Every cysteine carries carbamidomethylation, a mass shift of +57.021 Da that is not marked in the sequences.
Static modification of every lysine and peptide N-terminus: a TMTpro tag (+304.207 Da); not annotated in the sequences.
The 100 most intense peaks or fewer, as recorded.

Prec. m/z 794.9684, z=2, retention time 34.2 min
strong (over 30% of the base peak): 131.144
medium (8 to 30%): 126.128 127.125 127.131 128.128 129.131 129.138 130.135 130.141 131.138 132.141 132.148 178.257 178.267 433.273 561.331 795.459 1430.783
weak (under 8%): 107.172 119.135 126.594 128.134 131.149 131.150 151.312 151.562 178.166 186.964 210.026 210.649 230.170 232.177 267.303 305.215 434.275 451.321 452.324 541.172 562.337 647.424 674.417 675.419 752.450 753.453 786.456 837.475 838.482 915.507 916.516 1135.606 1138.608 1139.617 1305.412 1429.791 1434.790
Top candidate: QQIYTAEK [0.99]
Modifications: only the fixed ones; Calculated mass: 1587.9118 Da; Precursor error: +6.6 ppm; Backbone bonds with an ion: 5 of 7; Source protein: Desmoplakin (Dsp, E9Q557); Position in protein: 2096-2103; Protein's organism: Mus musculus; Observed mass: 1587.922 Da; Order taken from the database: T5-E7
Marked peaks:
126.128  reporter ion
127.125  reporter ion
127.131  reporter ion
128.128  reporter ion
128.134  reporter ion
129.131  reporter ion
129.138  reporter ion
130.135  reporter ion
130.141  reporter ion
131.138  reporter ion
131.144  reporter ion
131.149  reporter ion
131.150  reporter ion
132.141  reporter ion
132.148  reporter ion
305.215  intact tag
433.273  b1
434.275  b1 iso1
451.321  y1
452.324  y1 iso1
561.331  b2
562.337  b2 iso1
674.417  b3
675.419  b3 iso1
752.450  y4
786.456  prec-17(2+)
837.475  b4
915.507  y5
1138.608  b7
1139.617  y7-17

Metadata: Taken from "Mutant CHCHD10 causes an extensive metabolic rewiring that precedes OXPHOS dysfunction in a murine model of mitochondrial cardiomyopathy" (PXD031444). The sample originates from Mus musculus. Protein digestion was performed with trypsin. Mass spectrometer: Orbitrap Fusion Lumos. Fragmentation method: HCD.